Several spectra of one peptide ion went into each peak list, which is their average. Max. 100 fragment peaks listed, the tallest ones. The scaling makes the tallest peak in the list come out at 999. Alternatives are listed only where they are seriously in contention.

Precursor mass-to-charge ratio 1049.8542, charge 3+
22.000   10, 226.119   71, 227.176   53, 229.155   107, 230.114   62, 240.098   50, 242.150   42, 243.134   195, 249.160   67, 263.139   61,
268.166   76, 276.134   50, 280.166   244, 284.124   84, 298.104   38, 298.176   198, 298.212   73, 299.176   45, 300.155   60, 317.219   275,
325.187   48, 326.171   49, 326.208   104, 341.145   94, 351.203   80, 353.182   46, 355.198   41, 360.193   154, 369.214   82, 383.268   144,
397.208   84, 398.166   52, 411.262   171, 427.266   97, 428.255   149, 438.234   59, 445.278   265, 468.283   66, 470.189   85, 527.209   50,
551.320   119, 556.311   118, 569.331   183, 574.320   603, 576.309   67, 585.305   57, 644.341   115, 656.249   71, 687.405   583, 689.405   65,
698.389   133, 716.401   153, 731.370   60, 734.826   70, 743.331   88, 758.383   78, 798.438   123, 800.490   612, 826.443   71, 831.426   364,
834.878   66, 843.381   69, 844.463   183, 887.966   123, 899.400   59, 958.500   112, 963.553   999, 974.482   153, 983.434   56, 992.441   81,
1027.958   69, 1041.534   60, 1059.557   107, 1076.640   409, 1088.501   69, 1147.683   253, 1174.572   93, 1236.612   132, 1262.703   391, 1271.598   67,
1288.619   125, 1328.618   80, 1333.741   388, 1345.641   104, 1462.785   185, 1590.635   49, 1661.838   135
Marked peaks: 317.22 [y3 +LGK], 445.28 [y4 +Q], 574.32 [y5 +E], 687.41 [y6 +I], 800.49 [y7 +L], 963.55 [y8 +Y], 1076.64 [y9 +L], 1147.68 [y10 +A], 1262.70 [y11 +D], 1333.74 [y12 +A], 1462.79 [y13 +E], 298.18 [b3 +ISP], 411.26 [b4 +I], 468.28 [b5 +G], 569.33 [b6 +T], 716.40 [b7 +F], 844.46 [b8 +Q], 958.50 [b9 +N], 1059.56 [b10 +T], 1174.57 [b11 +D], 1288.62 [b12 +N], 1345.64 [b13 +G], 427.27 [y4-H2O], 428.26 [y4-NH3], 556.31 [y5-H2O], 280.17 [b3-H2O], 551.32 [b6-H2O], 698.39 [b7-H2O], 826.44 [b8-H2O], 1041.53 [b10-H2O], 1271.60 [b12-NH3], 1328.62 [b13-NH3], 383.27 [a4], 227.18 [int LI], 242.15 [int QL], 243.13 [int IE], 268.17 [int PIG], 276.13 [int FQ], 299.18 [int QLG], 300.16 [int DAL], 341.15 [int PNE], 355.20 [int SPIG], 369.21 [int PIGT], 398.17 [int GPNE], 470.19 [int PNEE], 644.34 [int PIGTFQ], 656.25 [int PNEEAD]
ID: ISPIGTFQNTDNGPNEEADALYLIEQLGK (very high, 99%)
PTMs: none
Elemental formula: C138H215N35O49
Calculated monoisotopic mass: 3146.5408 Da

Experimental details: The sample was prepared from Escherichia coli. Precursor fragmentation: HCD.